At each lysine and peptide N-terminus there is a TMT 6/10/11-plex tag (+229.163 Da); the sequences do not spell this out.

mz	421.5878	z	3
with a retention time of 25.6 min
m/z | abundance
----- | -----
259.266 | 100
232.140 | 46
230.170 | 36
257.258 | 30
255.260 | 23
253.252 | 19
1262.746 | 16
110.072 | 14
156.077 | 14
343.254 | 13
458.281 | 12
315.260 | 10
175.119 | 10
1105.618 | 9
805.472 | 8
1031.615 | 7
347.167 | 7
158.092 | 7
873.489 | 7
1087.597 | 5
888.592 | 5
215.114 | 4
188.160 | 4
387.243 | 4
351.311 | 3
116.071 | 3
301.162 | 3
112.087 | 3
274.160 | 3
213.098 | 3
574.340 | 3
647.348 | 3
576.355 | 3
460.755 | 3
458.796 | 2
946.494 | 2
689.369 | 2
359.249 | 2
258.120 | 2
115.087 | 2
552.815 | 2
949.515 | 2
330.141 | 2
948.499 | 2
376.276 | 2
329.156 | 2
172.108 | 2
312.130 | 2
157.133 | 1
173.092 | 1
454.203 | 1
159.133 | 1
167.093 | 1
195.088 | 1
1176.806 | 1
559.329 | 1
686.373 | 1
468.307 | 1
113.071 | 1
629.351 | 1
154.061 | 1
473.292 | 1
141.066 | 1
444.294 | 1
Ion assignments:
y1: 175.119
y2: 232.140
y3: 347.167
y5: 805.472
y6 2+: 460.755
b1: 343.254
b2: 458.281
b3: 559.329
b4 2+: 458.796
b5: 1031.615
y1-NH3: 158.092
y2-NH3: 215.114
y3-H2O: 329.156
y3-NH3: 330.141
a1: 315.260
prec: 1262.746
internal DTK: 574.340
internal DTKD: 689.369
R-NH3 immonium: 112.087
whole tag: 230.170
Leading candidate: IDTKDGR - 99%
Backbone bonds with an ion: 6 of 6
Protein match: p54 protein (p54, O49927)
Position in protein: 102-108
Neutral mass: 1261.742 Da

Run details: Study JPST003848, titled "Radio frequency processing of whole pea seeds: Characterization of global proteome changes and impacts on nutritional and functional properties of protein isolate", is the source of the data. This one is from Lathyrus oleraceus subsp. oleraceus. Sample details: material: seed protein isolate. The proteins underwent trypsin digestion. Instrument | Q Exactive.